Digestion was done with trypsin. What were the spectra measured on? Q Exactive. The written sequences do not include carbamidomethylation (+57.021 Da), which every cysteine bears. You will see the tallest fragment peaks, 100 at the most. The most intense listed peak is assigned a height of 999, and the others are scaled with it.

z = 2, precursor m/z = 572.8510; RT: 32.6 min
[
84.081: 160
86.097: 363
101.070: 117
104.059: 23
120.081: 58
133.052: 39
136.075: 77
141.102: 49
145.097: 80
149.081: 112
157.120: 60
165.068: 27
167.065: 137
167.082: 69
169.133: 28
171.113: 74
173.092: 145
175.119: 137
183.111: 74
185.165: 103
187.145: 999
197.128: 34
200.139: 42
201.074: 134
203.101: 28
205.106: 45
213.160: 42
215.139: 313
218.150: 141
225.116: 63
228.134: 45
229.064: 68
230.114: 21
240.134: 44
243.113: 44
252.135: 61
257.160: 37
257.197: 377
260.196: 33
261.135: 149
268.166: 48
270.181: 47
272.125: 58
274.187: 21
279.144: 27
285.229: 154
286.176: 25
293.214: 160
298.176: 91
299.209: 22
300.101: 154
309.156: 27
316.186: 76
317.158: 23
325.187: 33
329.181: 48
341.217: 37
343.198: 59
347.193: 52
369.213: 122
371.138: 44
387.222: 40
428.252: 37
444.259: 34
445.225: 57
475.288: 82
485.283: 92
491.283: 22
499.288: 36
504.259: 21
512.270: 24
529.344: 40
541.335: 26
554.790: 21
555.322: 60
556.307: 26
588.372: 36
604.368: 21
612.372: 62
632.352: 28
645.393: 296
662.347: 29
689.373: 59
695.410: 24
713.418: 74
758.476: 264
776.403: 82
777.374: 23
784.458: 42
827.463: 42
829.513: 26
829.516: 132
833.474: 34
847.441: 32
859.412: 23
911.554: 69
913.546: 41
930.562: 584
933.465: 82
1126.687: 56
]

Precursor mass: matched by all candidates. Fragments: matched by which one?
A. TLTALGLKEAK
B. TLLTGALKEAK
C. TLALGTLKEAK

A.

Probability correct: 99%
Assigned peaks: 84.08 imm K-17; 86.10 imm L/I; 145.10 int(TA-28); 171.11 int(LG); 173.09 int(TA); 187.15 a2; 197.13 b2-18; 200.14 y2-18; 215.14 b2; 218.15 y2; 286.18 y5-17^2; 298.18 b3-18; 299.21 int(GLK); 316.19 b3; 329.18 y3-18; 343.20 int(TALG); 347.19 y3; 369.21 b4-18; 387.22 b4; 428.25 int(GLKE); 475.29 y4; 491.28 b10-17^2; 588.37 y5; 645.39 y6; 758.48 y7; 829.51 y8; 930.56 y9